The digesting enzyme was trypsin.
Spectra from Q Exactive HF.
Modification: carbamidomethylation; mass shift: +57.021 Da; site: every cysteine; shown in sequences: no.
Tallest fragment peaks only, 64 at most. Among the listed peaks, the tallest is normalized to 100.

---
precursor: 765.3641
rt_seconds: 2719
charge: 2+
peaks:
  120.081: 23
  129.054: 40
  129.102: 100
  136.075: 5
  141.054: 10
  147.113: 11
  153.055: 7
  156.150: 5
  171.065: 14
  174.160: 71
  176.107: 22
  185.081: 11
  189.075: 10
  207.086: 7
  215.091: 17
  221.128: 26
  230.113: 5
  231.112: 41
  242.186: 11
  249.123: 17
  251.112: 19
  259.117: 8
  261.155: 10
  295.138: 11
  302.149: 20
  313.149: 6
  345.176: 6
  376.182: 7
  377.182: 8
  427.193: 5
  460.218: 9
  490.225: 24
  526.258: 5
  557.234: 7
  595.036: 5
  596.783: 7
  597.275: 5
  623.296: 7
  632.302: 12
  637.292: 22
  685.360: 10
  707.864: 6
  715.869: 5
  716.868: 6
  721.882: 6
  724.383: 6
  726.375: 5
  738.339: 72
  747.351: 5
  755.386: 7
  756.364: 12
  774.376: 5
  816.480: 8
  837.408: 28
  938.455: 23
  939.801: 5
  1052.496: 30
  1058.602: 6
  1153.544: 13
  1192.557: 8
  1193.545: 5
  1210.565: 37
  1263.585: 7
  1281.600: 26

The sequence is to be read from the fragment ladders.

The neutral mass of the precursor (m/z 765.3641, 2+) is 1528.714 Da.

Reading from the C-terminal end, the y series starts at water plus a proton (19.018):
y1 147.113: +128.095 = K
y? 261.155: +114.042 = perhaps N, or G + G
y? 376.182: +115.027 = D
y? 490.225: +114.043 = N
y? 637.292: +147.067 = F
y? 738.339: +101.047 = T
y? 837.408: +99.069 = V
y? 938.455: +101.047 = T
y? 1052.496: +114.041 = N
y? 1153.544: +101.048 = T
y? 1210.565: +57.021 = G
y? 1281.600: +71.035 = A
From the final y ion to the whole peptide (MH+): 248.12 = perhaps F + T (order unknown)

Reading the b ions from the N-terminus, with a proton (1.007) as the start:
b2 249.123: +248.116 = perhaps F + T (order unknown)
b? 377.182: +128.059 = perhaps Q, or A + G (order unknown)

Together the steps give [248.116]AGTNTVTFND[114.042]K, with each open stretch written as its mass.

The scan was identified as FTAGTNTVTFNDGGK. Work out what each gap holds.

248.116: FT, 248.116 by calculation
114.042: GG, 114.043 by calculation
Whole peptide: calculated 1528.716 Da, measured 1528.714.

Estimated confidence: 0.99
Interpreted peaks: 120.081 -> imm. F, 129.102 -> y_1-H2O, 147.113 -> y_1, 221.128 -> a_2, 230.113 -> internal TAG, 231.112 -> b_2-H2O, 249.123 -> b_2, 261.155 -> y_3, 302.149 -> b_3-H2O, 376.182 -> y_4, 377.182 -> b_4, 460.218 -> b_5-H2O, 490.225 -> y_5, 596.783 -> y_12-H2O^2, 597.275 -> y_12-NH3^2, 632.302 -> y_13-H2O^2, 637.292 -> y_6, 738.339 -> y_7, 756.364 -> prec-H2O^2, 774.376 -> b_8-H2O, 837.408 -> y_8, 938.455 -> y_9, 1052.496 -> y_10, 1153.544 -> y_11, 1192.557 -> y_12-H2O, 1193.545 -> y_12-NH3, 1210.565 -> y_12, 1263.585 -> y_13-H2O, 1281.600 -> y_13